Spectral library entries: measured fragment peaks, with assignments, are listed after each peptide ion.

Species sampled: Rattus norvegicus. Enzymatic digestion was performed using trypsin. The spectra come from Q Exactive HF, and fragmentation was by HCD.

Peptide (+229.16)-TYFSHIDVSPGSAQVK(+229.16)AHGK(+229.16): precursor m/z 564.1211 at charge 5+
<pre>
	101.072;206 imm Q
	104.053;94
	110.072;999 imm H
	120.081;203 imm F
	136.076;340 imm Y
	175.120;141
	230.171;558 intact tag
	248.181;620
	285.684;139 y3²⁺
	292.130;102
	316.706;135
	376.276;772 y1
	381.908;99
	401.253;102
	419.229;149
	424.221;162 b5-H2O²⁺
	433.227;355 b5²⁺
	433.300;419 y2
	458.283;105
	487.306;262
	489.363;215
	489.773;124 b6²⁺
	499.834;210 y5²⁺
	503.829;197
	507.266;139
	513.313;411 y11³⁺
	529.001;108
	529.325;96
	536.308;102
	542.326;228 y12³⁺
	544.323;157
	547.283;345 b7²⁺
	547.552;527
	547.800;602
	549.372;185 y6²⁺
	559.551;108
	570.363;168 y3
	572.380;194
	596.819;170 b8²⁺
	600.393;102
	605.360;125
	605.837;95
	613.395;141 y7²⁺
	613.691;139 y14³⁺
	629.879;207
	632.403;147
	640.326;183 b9²⁺
	641.357;145 b3
	651.721;144
	659.354;234
	676.327;150
	679.406;99
	693.413;113
	706.866;101
	710.373;92 b4-H2O
	720.939;172 y10²⁺
	728.385;341 b4
	731.904;237
	733.411;123
	747.362;141
	769.467;297 y11²⁺
	772.445;181
	812.983;91 y12²⁺
	865.446;100 b5
</pre>
Probability correct: 0.99

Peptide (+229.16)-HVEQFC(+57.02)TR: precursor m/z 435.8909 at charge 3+
<pre>
	101.072;137 imm Q
	102.055;160 imm E
	104.053;109
	110.072;249 imm H
	112.088;101 imm R-NH3
	115.087;40
	116.071;54
	120.081;213 imm F
	133.043;70 imm C(cam)
	136.076;95
	146.059;47
	158.093;166 y1-NH3
	170.120;75
	175.119;559 y1
	175.155;47
	184.119;102 b1²⁺
	217.439;174
	230.171;418 intact tag
	248.181;168
	255.145;61
	276.166;102 y2
	284.174;60
	298.174;95 b3²⁺
	306.687;47
	339.237;99 a1
	352.214;78
	362.204;84 b4²⁺
	366.213;87
	366.709;44
	367.229;796 b1
	376.276;295
	386.212;44
	393.230;58
	402.250;63
	403.740;999
	407.727;37
	439.728;102
	466.300;200 b2
	485.291;38
	487.308;87
	504.331;71
	549.285;44
	559.825;55
	565.321;131
	573.341;41
	573.847;95
	578.348;38
	583.265;296 y4
	594.346;50
	595.343;188 b3
	618.339;64
	649.353;47
	650.349;57
	694.301;150 y5-NH3
	695.294;59
	696.354;75
	711.325;227 y5
	713.338;129
	715.348;71
	723.398;38 b4
	805.321;60
	822.346;50
	823.338;47 y6-NH3
	840.364;75 y6
</pre>
Probability correct: 0.99